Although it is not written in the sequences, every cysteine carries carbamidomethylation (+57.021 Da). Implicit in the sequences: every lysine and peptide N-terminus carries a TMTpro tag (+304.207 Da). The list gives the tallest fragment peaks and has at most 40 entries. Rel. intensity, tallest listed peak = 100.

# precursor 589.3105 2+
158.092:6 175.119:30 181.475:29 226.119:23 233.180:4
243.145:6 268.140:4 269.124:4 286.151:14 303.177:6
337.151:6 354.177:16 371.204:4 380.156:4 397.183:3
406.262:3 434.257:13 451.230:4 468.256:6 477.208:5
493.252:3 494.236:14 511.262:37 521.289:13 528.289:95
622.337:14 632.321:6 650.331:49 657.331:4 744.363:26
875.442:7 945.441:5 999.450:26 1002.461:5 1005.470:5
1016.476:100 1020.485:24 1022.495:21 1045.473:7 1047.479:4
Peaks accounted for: y1 +R at 175.119, y2 +Q at 303.177, y4 +PQ at 528.289, y5 +E at 657.331, y6 +S at 744.363, b1 +E at 434.257, b2 +S at 521.289, b3 +E at 650.331, b5 +PQ at 875.442, y1-NH3 at 158.092, y2-NH3 at 286.151, y4-NH3 at 511.262, b3-H2O at 632.321, a1 at 406.262, a3 at 622.337, PQ internal at 226.119, PQQ internal at 354.177
First choice: ESEPQQR, probability 99%
Monoisotopic mass: 1176.6060 Da | Precursor mass error: +0.4 ppm | Explained intensity: 55% | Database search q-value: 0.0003 | Protein match: Voltage-dependent P/Q-type calcium channel subunit alpha-1A (Cacna1a, P97445) | Organism: Mus musculus | Precursor neutral mass: 1176.606 Da

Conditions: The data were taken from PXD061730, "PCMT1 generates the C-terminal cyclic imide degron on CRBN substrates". Species in the dataset: Homo sapiens and Mus musculus. Sample conditions: run type: fraction series; material: hippocampus; tmt channels: wild type and Crbn knockout mice (4 each); fraction: 14. Cleavage enzyme: trypsin. Instrument = Orbitrap Eclipse; fragmentation = HCD.